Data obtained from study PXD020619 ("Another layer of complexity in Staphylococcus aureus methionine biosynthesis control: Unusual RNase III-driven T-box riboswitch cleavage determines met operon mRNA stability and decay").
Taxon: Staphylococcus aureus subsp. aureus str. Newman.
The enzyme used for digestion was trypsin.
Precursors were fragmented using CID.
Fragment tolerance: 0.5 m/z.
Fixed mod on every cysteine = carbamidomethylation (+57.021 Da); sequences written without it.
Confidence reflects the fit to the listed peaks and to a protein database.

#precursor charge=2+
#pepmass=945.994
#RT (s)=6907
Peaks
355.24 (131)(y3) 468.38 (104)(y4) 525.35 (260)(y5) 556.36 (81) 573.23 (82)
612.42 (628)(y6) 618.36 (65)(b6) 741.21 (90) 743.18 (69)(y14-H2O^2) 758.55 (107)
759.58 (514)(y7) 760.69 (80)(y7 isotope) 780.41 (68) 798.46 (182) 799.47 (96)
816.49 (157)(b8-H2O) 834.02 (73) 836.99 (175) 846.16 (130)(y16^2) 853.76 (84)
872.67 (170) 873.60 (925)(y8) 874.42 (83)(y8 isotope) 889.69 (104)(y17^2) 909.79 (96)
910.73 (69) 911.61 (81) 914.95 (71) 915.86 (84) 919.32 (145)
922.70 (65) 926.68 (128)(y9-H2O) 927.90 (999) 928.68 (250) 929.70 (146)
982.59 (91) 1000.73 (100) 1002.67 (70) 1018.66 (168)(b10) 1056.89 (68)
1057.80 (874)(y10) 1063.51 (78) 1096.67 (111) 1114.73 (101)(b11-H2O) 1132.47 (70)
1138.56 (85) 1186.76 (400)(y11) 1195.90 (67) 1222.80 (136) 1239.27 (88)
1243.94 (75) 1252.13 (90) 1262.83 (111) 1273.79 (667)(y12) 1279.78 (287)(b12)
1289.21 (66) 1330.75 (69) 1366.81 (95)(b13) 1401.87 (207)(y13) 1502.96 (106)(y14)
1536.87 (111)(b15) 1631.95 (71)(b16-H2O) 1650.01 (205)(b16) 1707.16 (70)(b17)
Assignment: ISTSTQSEIANFSGLLGR(+10.01)
Est. probability: 99%
Other candidates: none found
Modified residues: a heavy SILAC label on R18
Monoisotopic mass: 1889.9722 Da
Backbone bonds with an ion: 15 of 17
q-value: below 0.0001
Neutral mass: 1889.973 Da
Order taken from the database: T3-S4, I9-A10